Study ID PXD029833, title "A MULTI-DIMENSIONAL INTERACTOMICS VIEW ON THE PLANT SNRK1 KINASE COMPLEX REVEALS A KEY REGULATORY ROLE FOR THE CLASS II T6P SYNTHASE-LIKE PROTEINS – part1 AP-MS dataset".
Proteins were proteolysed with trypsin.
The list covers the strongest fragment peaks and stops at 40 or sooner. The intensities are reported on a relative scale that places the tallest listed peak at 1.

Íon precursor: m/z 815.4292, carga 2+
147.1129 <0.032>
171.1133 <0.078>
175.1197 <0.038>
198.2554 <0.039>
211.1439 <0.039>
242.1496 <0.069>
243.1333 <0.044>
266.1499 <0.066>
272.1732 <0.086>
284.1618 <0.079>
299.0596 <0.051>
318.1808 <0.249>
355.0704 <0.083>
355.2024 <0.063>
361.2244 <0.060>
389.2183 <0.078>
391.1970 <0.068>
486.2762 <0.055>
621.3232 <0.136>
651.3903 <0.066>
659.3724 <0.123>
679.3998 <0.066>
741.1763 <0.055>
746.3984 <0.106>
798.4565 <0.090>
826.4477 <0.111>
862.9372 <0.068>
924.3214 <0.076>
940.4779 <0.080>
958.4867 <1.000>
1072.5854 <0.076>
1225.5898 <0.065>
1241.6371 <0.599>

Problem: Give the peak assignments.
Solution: 958.49 (y10), 1241.64 (y13), 318.18 (b3), 621.32 (y13(2+)), 659.37 (y7), 746.40 (y8), 940.48 (y10-H2O), 284.16 (int PSV), 171.11 (b2), 389.22 (b4), 266.15 (int PSV-H2O), 361.22 (a4), 486.28 (b5), 147.11 (y1)

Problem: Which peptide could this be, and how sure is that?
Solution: {"LGFAPSVPDSPVSAGTK": 0.99}

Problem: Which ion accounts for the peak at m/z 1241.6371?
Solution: m/z 1241.6371 = y13; the last 13 residues (PSVPDSPVSAGTK), charge 1+.